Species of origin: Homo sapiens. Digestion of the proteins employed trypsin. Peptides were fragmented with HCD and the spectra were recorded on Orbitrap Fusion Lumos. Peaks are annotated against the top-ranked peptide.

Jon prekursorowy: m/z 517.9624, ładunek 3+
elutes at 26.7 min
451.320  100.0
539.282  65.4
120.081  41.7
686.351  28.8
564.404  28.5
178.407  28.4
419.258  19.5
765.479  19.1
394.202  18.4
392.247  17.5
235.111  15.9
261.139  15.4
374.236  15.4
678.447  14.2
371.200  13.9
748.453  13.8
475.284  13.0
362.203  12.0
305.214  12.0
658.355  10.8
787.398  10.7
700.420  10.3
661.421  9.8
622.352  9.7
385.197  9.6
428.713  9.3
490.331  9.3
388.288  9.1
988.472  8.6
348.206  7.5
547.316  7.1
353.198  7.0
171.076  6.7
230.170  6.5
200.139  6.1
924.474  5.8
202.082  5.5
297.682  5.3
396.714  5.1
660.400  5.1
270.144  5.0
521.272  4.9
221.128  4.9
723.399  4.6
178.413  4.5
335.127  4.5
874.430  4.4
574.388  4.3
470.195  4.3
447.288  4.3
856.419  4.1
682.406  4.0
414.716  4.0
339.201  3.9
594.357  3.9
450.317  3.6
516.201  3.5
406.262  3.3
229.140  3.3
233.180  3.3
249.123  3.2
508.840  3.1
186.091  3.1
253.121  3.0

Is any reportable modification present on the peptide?
Yes; a TMTpro tag on the N-terminus, oxidation on M2 and a TMTpro tag on K8.

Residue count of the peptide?
Its length is 8 residues.

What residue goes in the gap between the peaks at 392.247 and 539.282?
The two peaks differ by 147.035; this matches methionine (M) with oxidation, residue mass 147.035.

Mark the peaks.
451.32 is y1, 564.40 is y2, 678.45 is y3, 765.48 is y4, 392.25 is b1, 539.28 is b2, 686.35 is b3, 787.40 is b4, 874.43 is b5, 988.47 is b6, 661.42 is y3-NH3, 748.45 is y4-NH3, 374.24 is y4-H2O^2, 475.28 is b2-CH4SO, 521.27 is b2-H2O, 622.35 is b3-CH4SO, 723.40 is b4-CH4SO, 856.42 is b5-H2O, 924.47 is b6-CH4SO, 658.36 is a3, 202.08 is SN internal, 221.13 is FT-CO internal, 249.12 is FT internal, 120.08 is imm F, 305.21 is intact tag

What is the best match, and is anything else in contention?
{"[+304.2071]-SM[+15.9949]FTSNLK[+304.2071]": "99%"}

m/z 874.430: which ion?
At m/z 874.430 the ion is b5, which denotes the first 5 residues (SMFTS), charge 1+.

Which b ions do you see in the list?
b1, b2, b3, b4, b5 and b6.

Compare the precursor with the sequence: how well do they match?
Compared with the calculated m/z (517.9614), the error amounts to +1.9 ppm.